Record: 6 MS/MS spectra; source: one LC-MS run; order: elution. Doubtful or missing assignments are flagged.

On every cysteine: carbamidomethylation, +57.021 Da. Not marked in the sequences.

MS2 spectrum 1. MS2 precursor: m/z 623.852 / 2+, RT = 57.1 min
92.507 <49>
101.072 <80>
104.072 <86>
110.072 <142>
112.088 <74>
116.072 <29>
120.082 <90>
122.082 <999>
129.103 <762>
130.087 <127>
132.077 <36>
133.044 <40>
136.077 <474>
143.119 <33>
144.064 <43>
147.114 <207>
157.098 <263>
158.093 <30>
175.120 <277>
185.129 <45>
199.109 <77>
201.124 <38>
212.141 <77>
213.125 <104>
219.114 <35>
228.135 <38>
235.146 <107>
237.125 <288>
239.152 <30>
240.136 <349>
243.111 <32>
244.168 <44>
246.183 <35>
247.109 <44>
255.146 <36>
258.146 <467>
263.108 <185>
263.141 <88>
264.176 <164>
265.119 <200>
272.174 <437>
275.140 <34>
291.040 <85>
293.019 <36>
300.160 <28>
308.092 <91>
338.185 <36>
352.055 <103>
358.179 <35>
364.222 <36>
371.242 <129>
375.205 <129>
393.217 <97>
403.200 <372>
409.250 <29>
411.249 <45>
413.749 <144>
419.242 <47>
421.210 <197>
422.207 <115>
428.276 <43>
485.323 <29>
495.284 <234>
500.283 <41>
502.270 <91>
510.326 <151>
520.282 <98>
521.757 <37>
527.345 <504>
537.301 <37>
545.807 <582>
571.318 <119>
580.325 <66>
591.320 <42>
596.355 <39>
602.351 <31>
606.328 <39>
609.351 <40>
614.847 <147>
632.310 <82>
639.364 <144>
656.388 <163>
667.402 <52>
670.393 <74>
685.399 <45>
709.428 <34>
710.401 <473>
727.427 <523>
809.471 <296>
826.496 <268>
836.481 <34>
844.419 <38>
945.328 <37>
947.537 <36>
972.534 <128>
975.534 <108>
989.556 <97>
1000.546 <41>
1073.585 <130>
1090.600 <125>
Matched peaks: 147.114 is y1, 246.183 is y2, 826.496 is y8, 413.749 is y8 2+, 989.556 is y9, 495.284 is y9 2+, 1090.600 is y10, 545.807 is y10 2+, 157.098 is b1, 258.146 is b2, 421.210 is b3, 130.087 is y1-NH3, 809.471 is y8-NH3, 972.534 is y9-NH3, 1073.585 is y10-NH3, 240.136 is b2-H2O, 403.200 is b3-H2O, 129.103 is a1, 393.217 is a3, 614.847 is precursor-H2O 2+, 237.125 is internal TY-CO, 247.109 is internal TY-H2O, 265.119 is internal TY, 112.088 is immonium R-NH3, 136.077 is immonium Y
Likeliest peptide: (carb)-LTYAARANPVK
Chance of being right: 85%
Not ruled out: -
Calculated mass: 1245.6830 Da | Matched intensity: 44%

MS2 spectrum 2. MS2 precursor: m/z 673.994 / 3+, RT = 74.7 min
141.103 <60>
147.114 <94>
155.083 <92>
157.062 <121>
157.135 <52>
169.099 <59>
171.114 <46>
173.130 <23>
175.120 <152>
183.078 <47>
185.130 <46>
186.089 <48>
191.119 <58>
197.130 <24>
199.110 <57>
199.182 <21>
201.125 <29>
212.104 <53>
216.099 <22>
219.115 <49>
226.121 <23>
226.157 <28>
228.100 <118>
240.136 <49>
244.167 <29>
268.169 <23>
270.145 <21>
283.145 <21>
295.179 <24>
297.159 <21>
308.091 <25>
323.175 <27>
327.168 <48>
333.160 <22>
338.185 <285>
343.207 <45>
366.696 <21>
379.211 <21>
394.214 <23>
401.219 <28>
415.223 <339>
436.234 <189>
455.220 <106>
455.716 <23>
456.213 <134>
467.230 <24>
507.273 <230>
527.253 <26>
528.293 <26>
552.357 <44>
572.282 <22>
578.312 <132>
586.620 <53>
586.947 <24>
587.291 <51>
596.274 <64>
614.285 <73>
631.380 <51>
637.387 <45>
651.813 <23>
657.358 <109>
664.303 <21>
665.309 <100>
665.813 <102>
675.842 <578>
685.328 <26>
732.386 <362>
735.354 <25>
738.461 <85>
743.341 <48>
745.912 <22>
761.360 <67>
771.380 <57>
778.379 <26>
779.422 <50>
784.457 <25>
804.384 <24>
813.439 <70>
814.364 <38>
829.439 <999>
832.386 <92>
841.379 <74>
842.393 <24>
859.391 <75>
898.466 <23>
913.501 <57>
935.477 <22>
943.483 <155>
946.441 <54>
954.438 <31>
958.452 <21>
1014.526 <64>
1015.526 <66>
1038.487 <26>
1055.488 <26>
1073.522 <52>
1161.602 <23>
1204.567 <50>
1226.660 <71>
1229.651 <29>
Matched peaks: 175.120 is y1, 379.211 is y3, 436.234 is y4, 507.273 is y5, 578.312 is y6, 338.185 is y7 2+, 732.386 is y8, 366.696 is y8 2+, 829.439 is y9, 415.223 is y9 2+, 943.483 is y10, 1014.526 is y11, 1161.602 is y12, 859.391 is b10, 651.813 is y14-NH3 2+, 958.452 is y21-NH3 2+, 157.062 is b2-H2O, 228.100 is b3-H2O, 841.379 is b10-H2O, 141.103 is internal AP-CO, 155.083 is internal PG, 169.099 is internal AP, 171.114 is internal PT-CO, 186.089 is internal AN, 191.119 is internal AF-CO, 199.110 is internal PT, 212.104 is internal NP, 219.115 is internal AF, 226.121 is internal GPA, 240.136 is internal PAA, 270.145 is internal APT, 283.145 is internal ANP, 297.159 is internal GPAA, 323.175 is internal PGPA, 327.168 is internal APTG, 333.160 is internal FAN, 394.214 is internal PGPAA, 456.213 is internal PTGAE, 1015.526 is y11 iso1
Likeliest peptide: SSAPTGAESAFANPGPAAGGFR
Chance of being right: 99%
Not ruled out: -
Calculated mass: 2018.9446 Da | Matched intensity: 58% | From protein: Cuticular protein, putative (IscW_ISCW008453, B7PRE3) | Location: 92-113

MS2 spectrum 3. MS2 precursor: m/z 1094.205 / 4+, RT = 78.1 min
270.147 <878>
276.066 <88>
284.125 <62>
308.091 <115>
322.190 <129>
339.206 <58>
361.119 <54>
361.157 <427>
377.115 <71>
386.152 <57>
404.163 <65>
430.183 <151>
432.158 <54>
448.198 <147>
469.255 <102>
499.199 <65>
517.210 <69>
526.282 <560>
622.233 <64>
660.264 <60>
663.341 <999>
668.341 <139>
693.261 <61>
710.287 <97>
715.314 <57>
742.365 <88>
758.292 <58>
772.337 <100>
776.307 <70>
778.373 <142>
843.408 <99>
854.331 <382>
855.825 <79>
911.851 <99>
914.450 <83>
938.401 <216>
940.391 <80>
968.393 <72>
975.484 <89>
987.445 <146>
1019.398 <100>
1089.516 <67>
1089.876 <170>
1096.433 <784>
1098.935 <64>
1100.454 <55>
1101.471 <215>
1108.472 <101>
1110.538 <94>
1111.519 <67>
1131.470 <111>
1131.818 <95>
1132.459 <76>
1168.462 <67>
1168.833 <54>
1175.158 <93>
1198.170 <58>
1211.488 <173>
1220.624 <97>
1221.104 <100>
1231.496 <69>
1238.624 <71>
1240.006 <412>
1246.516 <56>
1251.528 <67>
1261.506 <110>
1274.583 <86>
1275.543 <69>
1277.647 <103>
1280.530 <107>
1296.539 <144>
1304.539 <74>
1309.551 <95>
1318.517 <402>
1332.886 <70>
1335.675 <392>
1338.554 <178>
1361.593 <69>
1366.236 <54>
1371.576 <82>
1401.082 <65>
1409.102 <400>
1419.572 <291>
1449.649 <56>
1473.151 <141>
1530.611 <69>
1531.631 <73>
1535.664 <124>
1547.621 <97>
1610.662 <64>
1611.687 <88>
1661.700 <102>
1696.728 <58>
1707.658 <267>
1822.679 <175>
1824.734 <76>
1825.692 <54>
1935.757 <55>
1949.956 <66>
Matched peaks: 322.190 is y2, 469.255 is y3, 526.282 is y4, 663.341 is y5, 778.373 is y6, 938.401 is y7, 1101.471 is y8, 1261.506 is y9, 1318.517 is y10, 1419.572 is y11, 710.287 is y11 2+, 1547.621 is y12, 1707.658 is y13, 854.331 is y13 2+, 1822.679 is y14, 911.851 is y14 2+, 1935.757 is y15, 968.393 is y15 2+, 1098.935 is y17 2+, 1211.488 is y19 2+, 1240.006 is y20 2+, 1296.539 is y21 2+, 1409.102 is y23 2+, 1473.151 is y24 2+, 1610.662 is y26 2+, 1696.728 is y28 2+, 1131.470 is y28 3+, 1198.170 is y30 3+, 1251.528 is y31 3+, 1280.530 is y32 3+, 1309.551 is y33 3+, 1338.554 is y34 3+, 1371.576 is y35 3+, 361.157 is b3, 448.198 is b4, 1530.611 is y12-NH3, 1231.496 is y20-NH3 2+, 430.183 is b4-H2O, 517.210 is b5-H2O, 276.066 is internal CD, 339.206 is internal PQI, 361.119 is internal CAE, 377.115 is internal TCD, 386.152 is internal PQC, 404.163 is internal CDK, 432.158 is internal CAEA, 715.314 is internal PQCTLD
Likeliest peptide: TCVSSSCAEATCDKPQIGPQCTLDCQTGCYCDHGFFR
Chance of being right: 75%
Not ruled out: -

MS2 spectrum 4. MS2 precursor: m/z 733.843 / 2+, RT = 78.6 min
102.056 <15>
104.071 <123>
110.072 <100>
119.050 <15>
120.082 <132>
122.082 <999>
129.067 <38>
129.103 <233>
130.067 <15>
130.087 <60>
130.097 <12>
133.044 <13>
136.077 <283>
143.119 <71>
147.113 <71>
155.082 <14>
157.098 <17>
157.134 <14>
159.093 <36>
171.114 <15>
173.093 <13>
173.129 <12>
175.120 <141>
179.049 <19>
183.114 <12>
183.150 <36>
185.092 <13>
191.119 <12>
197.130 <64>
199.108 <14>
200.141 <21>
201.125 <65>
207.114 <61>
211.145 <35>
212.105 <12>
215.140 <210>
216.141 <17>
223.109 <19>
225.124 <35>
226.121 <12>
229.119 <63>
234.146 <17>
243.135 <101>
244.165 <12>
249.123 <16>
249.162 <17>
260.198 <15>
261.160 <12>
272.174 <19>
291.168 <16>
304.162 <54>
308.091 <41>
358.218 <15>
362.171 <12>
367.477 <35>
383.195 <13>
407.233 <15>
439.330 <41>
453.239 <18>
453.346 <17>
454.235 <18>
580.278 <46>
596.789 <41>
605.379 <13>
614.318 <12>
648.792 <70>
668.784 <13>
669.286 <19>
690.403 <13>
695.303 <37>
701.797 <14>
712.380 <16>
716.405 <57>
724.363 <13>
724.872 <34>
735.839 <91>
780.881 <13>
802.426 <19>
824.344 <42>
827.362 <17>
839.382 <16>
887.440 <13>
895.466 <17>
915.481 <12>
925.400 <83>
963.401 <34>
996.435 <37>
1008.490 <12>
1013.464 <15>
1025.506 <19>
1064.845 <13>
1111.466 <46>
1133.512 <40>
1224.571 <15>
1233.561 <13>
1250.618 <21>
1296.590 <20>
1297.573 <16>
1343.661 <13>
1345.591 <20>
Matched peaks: 175.120 is y1, 304.162 is y2, 580.278 is y4, 695.303 is y5, 824.344 is y6, 925.400 is y7, 996.435 is y8, 1111.466 is y9, 1224.571 is y10, 243.135 is b2, 225.124 is b2-H2O, 453.239 is b4-H2O, 102.056 is a1, 215.140 is a2, 120.082 is immonium F
Likeliest peptide: EILDATEDFEER
Chance of being right: 99%
Not ruled out: -
Calculated mass: 1465.6573 Da | Matched intensity: 21%

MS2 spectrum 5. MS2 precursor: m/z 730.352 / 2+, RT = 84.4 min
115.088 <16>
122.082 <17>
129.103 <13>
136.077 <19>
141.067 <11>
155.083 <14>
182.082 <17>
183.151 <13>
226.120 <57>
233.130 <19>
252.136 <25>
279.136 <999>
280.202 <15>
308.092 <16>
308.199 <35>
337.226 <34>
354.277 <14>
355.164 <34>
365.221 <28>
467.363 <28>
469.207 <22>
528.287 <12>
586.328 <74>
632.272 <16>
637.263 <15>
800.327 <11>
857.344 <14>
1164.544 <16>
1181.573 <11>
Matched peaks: 182.082 is y1, 279.136 is y2, 586.328 is y5, 1181.573 is b12, 637.263 is b7-NH3, 800.327 is b8-NH3, 857.344 is b9-NH3, 1164.544 is b12-NH3, 155.083 is internal GP, 226.120 is internal PQ, 252.136 is internal GPP, 308.199 is internal PPI, 355.164 is internal PQE, 365.221 is internal GPPI, 469.207 is internal PQEN, 632.272 is internal PQENY, 136.077 is immonium Y
Likeliest peptide: GGAPQENYGPPIPY
Chance of being right: 60%
Not ruled out: -

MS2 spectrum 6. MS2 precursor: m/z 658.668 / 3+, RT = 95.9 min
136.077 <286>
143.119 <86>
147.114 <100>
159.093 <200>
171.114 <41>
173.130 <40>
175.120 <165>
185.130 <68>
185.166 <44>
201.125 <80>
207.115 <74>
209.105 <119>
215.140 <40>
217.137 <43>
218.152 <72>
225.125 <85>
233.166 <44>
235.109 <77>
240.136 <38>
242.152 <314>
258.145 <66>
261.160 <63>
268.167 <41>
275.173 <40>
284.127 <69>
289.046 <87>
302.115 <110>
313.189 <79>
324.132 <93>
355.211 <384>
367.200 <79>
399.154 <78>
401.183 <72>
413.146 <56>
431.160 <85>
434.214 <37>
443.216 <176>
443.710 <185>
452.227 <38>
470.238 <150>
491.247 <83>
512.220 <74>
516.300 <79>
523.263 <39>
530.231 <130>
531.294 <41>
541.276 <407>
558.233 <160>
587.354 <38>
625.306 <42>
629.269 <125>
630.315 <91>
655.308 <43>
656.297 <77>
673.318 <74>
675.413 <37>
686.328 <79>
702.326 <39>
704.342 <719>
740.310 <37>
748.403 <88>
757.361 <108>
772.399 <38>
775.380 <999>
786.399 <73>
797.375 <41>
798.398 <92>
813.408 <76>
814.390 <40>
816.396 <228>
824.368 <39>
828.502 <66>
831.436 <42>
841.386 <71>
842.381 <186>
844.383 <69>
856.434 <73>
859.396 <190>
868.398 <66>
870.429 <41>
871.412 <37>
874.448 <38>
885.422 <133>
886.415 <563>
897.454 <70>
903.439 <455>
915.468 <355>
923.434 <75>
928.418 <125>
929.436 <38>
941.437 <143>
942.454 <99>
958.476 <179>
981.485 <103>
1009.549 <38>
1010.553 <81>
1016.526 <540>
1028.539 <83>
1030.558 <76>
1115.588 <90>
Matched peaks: 147.114 is y1, 218.152 is y2, 355.211 is y3, 470.238 is y4, 541.276 is y5, 704.342 is y6, 775.380 is y7, 903.439 is y8, 452.227 is y8 2+, 1016.526 is y9, 1115.588 is y10, 915.468 is y15 2+, 258.145 is b3, 673.318 is b6, 859.396 is b7, 958.476 is b8, 201.125 is y2-NH3, 523.263 is y5-H2O, 686.328 is y6-H2O, 757.361 is y7-H2O, 885.422 is y8-H2O, 886.415 is y8-NH3, 443.216 is y8-H2O 2+, 443.710 is y8-NH3 2+, 240.136 is b3-H2O, 655.308 is b6-H2O, 656.297 is b6-NH3, 841.386 is b7-H2O, 842.381 is b7-NH3, 941.437 is b8-NH3, 143.119 is internal GL-CO, 171.114 is internal GL, 207.115 is internal AY-CO, 209.105 is internal HA, 235.109 is internal AY, 242.152 is internal LQ, 302.115 is internal DW, 313.189 is internal LQA, 324.132 is internal ADH, 401.183 is internal DWV, 413.146 is internal EDW-H2O, 431.160 is internal EDW, 530.231 is internal EDWV, 136.077 is immonium Y, 159.093 is immonium W
Likeliest peptide: SGLK(carb)EDWVLQAYADHAK
Chance of being right: 60%
Not ruled out: (carb)-SGLKEDWVLQAYADHAK [10%]
Positional isomers that this scan does not fully resolve.

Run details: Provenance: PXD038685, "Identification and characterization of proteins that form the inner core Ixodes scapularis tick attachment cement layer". The study covers Ixodes scapularis and Oryctolagus cuniculus. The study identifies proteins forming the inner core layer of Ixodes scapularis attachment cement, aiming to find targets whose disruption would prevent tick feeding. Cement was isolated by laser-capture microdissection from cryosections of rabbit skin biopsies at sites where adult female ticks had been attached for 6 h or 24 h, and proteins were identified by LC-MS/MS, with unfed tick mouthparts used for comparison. Sample conditions: extract: urea protein extract, trypsin digest. The digestion used trypsin. For these measurements the instrument was Q Exactive HF.